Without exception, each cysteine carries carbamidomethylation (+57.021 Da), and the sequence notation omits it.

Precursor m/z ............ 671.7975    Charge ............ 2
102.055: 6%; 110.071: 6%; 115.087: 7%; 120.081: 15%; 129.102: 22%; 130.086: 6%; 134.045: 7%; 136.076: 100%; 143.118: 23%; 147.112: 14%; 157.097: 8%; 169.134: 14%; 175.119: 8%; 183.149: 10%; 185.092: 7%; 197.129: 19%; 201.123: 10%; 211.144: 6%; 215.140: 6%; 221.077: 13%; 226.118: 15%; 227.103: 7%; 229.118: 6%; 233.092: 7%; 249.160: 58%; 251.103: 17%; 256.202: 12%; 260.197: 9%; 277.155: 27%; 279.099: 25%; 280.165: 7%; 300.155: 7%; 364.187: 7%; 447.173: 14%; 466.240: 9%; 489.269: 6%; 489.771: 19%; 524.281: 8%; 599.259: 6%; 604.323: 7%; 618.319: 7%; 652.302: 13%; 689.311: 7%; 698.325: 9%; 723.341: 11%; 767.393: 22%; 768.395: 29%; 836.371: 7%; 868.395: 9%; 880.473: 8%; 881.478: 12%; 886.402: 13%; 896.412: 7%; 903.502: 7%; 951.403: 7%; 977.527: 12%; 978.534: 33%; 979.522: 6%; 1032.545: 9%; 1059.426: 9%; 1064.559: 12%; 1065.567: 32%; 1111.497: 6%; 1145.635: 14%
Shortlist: {"YDLDFKNPESD": "fairly confident"}
Mods: none; Chemical formula: C59H83N13O23; Monoisotopic mass: 1341.5725 Da; Matched intensity: 26%; Backbone bonds with an ion: 7 of 10; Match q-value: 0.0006; From protein: Enolase 1 (ENO1, P30575); Location: 260-270; Taxon: Candida albicans
Ion assignments: 134.045 (y1), 221.077 (y2), 447.173 (y4), 689.311 (y6), 836.371 (y7), 951.403 (y8), 279.099 (b2), 896.412 (b7), 251.103 (a2), 364.187 (a3), 102.055 (E immonium), 120.081 (F immonium), 136.076 (Y immonium)

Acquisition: The digest was prepared with trypsin. Fragment ions were generated by HCD.